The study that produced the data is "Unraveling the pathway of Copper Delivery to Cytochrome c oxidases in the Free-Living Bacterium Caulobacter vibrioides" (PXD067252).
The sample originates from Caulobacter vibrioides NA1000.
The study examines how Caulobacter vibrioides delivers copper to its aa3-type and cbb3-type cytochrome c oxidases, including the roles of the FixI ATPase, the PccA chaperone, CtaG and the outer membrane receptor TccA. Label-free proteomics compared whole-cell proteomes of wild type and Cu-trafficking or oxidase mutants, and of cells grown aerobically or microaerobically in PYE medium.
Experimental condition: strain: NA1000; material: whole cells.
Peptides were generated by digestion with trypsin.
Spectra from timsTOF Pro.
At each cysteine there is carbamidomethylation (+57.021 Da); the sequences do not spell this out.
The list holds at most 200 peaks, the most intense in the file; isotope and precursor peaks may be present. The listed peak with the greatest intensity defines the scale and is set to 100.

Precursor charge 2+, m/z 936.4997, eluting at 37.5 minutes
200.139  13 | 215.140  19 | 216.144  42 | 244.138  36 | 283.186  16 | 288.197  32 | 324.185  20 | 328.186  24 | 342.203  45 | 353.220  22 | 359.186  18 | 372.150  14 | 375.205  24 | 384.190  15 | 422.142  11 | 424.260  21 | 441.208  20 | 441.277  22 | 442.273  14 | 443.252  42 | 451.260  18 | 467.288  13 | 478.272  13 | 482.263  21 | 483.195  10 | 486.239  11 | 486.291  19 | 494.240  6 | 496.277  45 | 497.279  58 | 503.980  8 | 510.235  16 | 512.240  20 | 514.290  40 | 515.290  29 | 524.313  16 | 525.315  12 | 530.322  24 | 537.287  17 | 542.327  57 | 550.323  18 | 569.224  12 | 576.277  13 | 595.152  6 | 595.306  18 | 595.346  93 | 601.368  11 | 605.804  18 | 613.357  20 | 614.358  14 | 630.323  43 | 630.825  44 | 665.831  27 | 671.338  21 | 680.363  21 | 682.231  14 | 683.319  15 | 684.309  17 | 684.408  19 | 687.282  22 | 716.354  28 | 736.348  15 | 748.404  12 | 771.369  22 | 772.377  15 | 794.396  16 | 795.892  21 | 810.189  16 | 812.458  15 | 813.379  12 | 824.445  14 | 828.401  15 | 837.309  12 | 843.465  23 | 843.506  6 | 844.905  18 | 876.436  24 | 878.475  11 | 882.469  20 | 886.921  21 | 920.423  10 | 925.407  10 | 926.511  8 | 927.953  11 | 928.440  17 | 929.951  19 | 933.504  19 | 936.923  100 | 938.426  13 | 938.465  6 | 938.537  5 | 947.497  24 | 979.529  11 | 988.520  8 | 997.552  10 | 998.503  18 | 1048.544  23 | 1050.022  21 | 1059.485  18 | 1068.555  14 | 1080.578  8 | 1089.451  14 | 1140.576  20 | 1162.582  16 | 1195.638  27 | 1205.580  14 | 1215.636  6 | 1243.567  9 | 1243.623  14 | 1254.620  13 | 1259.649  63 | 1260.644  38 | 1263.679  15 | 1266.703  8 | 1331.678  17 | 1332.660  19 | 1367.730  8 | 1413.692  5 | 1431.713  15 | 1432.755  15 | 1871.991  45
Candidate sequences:
1) ELVVTAPNTAGAM[Oxidation]AIEIR [99%]
Modified residues: oxidation on M13; Chemical formula: C80H138N22O27S; Calculated mass: 1870.9822 Da; Mass error: +1.4 ppm; Bond coverage: 10 of 17; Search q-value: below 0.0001; Organism: Caulobacter vibrioides; Measured neutral mass: 1870.985 Da
Ion assignments: 595.346 (b6-18), 1259.649 (y12), 542.327 (b5), 342.203 (b3), 1871.991 (precursor), 630.825 (y12^2 iso1), 630.323 (y12^2), 1260.644 (y12 iso1), 716.354 (y14^2), 665.831 (y13^2), 1195.638 (y12-64), 947.497 (y9), 530.322 (y4), 1048.544 (y10), 441.277 (b4), 441.208 (int. PNTAG), 324.185 (b3-18), 613.357 (b6), 215.140 (a2), 684.408 (y6-64), 524.313 (b5-18), 1162.582 (y11), 384.190 (int. TAPN), 1431.713 (y14), 812.458 (y8-64), 614.358 (b6 iso1), 824.445 (b8), 1254.620 (b13-17), 748.404 (y6), 979.529 (b10-17), 601.368 (y5), 1367.730 (y14-64), 1413.692 (y14-18)